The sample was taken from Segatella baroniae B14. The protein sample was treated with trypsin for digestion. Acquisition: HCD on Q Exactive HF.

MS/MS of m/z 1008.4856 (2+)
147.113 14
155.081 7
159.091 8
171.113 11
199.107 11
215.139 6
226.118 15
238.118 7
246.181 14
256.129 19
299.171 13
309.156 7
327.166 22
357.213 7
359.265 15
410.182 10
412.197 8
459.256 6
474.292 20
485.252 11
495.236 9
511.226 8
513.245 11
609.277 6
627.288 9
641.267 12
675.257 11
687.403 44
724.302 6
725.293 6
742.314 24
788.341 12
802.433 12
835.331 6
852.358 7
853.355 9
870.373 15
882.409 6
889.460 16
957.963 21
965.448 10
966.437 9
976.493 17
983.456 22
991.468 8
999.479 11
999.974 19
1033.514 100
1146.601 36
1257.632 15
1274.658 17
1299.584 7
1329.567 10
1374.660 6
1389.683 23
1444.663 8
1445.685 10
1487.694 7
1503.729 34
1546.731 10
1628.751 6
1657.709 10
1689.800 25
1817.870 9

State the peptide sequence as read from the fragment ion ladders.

The uncharged mass of the precursor at m/z 1008.4856 (2+) is 2014.957 Da.

y ladder, read from the C-terminal end, beginning with water plus a proton (19.018):
y1 147.113: +128.095 = K
y2 246.181: +99.068 = V
y3 359.265: +113.084 = L/I
y4 474.292: +115.027 = D
y? 687.403: +213.111 = a gap consistent with G + R, or N + V
y? 802.433: +115.030 = D
y? 889.460: +87.027 = S
y? 976.493: +87.033 = S
y? 1033.514: +57.021 = G
y? 1146.601: +113.087 = L/I
y? 1274.658: +128.057 = Q
y? 1389.683: +115.025 = D
y? 1503.729: +114.046 = N
y? 1689.800: +186.071 = W
y? 1817.870: +128.070 = a gap consistent with Q, or A + G
Subtract the last y ion from the whole peptide (MH+): 198.09 = a gap consistent with P + T

b-ion ladder, read starting at the N-terminus, from a single proton (1.007):
b2 199.107: +198.100 = a gap consistent with P + T
b3 256.129: +57.022 = G
b4 327.166: +71.037 = A
b5 513.245: +186.079 = W
b6 627.288: +114.043 = N
b7 742.314: +115.026 = D
b8 870.373: +128.059 = Q
b9 983.456: +113.083 = L/I
b? 1329.567: +346.111 = a gap consistent with C(+57.02) + W
b? 1657.709: +328.142 = a gap (residues unknown)
MH+ minus water minus the last b ion: 340.24 = a gap (residues unknown)

Result: <198.100>GAWNDQLGSSD<213.111>DLVK, incomplete where a mass is shown. Leu and Ile weigh the same, so both are written L.

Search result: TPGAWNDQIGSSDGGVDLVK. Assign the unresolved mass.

198.100: TP, 198.100 by calculation
213.111: GGV, 213.111 by calculation
The whole peptide comes to 2014.960 Da, against 2014.957 measured.

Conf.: 0.99
Fragment annotation:
y1: 147.113
int(PG): 155.081
imm(W): 159.091
a2: 171.113
b2: 199.107
int(PGA): 226.118
b3-H2O: 238.118
y2: 246.181
b3: 256.129
a4: 299.171
b4-H2O: 309.156
b4: 327.166
y3: 359.265
int(PGAW): 412.197
y4: 474.292
a5: 485.252
b5-H2O: 495.236
b5: 513.245
b6-H2O: 609.277
b6: 627.288
int(PGAWND): 641.267
y7: 687.403
b7-H2O: 724.302
b7-NH3: 725.293
b7: 742.314
y8: 802.433
b8-H2O: 852.358
b8: 870.373
y9: 889.460
y19++: 957.963
b9-H2O: 965.448
b9-NH3: 966.437
y10: 976.493
b9: 983.456
precursor-H2O++: 999.479
precursor-NH3++: 999.974
y11: 1033.514
y12: 1146.601
y13-NH3: 1257.632
y13: 1274.658
b13: 1329.567
y14: 1389.683
y15: 1503.729
b17: 1657.709
y16: 1689.800
y18: 1817.870